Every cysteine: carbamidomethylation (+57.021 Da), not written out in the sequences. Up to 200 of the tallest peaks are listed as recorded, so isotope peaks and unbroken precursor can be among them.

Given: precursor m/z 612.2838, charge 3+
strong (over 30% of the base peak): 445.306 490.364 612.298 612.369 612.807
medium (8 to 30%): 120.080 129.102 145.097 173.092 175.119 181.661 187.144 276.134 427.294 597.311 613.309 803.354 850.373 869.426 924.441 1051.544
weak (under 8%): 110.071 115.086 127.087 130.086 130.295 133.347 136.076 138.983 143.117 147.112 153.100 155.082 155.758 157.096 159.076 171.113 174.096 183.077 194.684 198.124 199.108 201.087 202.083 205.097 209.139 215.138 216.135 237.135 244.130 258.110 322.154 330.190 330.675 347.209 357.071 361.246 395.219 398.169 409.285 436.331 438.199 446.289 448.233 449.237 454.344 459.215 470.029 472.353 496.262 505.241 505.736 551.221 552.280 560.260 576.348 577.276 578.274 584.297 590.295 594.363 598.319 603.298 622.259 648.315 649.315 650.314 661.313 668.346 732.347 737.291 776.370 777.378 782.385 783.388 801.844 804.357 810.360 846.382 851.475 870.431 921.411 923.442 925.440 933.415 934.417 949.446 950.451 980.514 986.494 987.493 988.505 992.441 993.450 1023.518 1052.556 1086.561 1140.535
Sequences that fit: {"SKGEAGTGDVSNATTHM(+15.99)R": "90%"}
Mods: oxidation on M17; Chemical formula: C71H119N25O30S; Theoretical neutral mass: 1833.8275 Da; Mass error: +1.1 ppm; Share of listed intensity explained: 15%; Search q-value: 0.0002; Protein match: Pyridoxal 5'-phosphate synthase subunit PdxS (pdxS, P9WII9); Protein positions: 153-170; Organism: Mycobacterium tuberculosis; Neutral mass: 1833.830 Da; Order not shown by the fragments: S1-K2, G3-D9
Annotated peaks: 110.071 -> imm. H; 175.119 -> y1+; 198.124 -> b2-H2O+; 199.108 -> b2-NH3+; 216.135 -> b2+; 322.154 -> y2+; 395.219 -> y3-CH4SO+; 459.215 -> y3+; 496.262 -> y4-CH4SO+; 560.260 -> y4+; 597.311 -> y5-CH4SO+; 598.319 -> y5-CH4SO+ 13C; 661.313 -> y5+; 668.346 -> y6-CH4SO+; 732.347 -> y6+; 801.844 -> y16-NH3++; 803.354 -> b9+; 804.357 -> b9+ 13C; 810.360 -> y16++; 846.382 -> y7+; 869.426 -> y8-CH4SO+; 870.431 -> y8-CH4SO+ 13C; 933.415 -> y8+; 934.417 -> y8+ 13C; 1140.535 -> y11-CH4SO+
Probably co-isolated: EAVFQAEAAMR (2+, m/z 611.80): 201.087 -> b2+; 448.233 -> y4+; 577.276 -> y5+; 648.315 -> y6+; 776.370 -> y7+; 923.442 -> y8+

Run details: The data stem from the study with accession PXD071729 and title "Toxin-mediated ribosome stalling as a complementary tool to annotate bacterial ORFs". The sample was sourced from Mycobacterium tuberculosis H37Rv. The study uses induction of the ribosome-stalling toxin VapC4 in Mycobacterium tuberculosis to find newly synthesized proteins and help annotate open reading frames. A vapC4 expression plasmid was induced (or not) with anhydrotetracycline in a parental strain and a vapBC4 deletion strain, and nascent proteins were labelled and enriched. Peptides were generated by digestion with trypsin. MS instrument: Orbitrap Eclipse.